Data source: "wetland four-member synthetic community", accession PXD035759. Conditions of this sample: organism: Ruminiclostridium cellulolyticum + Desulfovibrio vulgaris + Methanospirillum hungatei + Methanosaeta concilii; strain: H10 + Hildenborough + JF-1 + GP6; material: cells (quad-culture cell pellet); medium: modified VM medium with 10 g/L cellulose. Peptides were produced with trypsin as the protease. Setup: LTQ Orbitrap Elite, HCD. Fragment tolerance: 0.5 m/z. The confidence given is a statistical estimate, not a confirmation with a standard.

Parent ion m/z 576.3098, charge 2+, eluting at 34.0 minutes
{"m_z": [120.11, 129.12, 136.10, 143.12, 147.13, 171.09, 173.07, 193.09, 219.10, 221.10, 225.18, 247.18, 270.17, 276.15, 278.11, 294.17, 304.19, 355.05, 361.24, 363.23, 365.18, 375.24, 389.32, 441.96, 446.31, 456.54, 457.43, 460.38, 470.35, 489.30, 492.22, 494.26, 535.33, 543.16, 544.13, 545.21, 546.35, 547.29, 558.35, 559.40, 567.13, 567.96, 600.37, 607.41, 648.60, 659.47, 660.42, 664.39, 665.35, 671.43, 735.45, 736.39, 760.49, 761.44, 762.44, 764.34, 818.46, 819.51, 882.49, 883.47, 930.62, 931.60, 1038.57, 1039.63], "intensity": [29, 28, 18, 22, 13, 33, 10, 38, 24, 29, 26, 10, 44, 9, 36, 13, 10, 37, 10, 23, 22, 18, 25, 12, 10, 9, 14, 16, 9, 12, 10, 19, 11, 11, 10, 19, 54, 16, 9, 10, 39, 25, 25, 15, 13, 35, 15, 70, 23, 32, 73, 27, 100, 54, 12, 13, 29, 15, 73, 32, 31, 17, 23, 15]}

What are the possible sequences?
1) LGVFAGIEAM[Oxidation]K [99%]

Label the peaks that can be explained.
120.11: immonium F; 129.12: y1-H2O; 143.12: a2; 147.13: y1; 171.09: b2; 270.17: b3; 276.15: y2-H2O; 294.17: y2; 304.19: y5^2; 365.18: y3; 389.32: a4; 441.96: y8^2; 470.35: b5-H2O; 494.26: y4; 545.21: b6; 567.13: precursor-H2O^2; 607.41: y5; 664.39: y6; 665.35: y6 M+1; 735.45: y7; 736.39: y7 M+1; 882.49: y8; 883.47: y8 M+1; 1038.57: y10; 1039.63: y10 M+1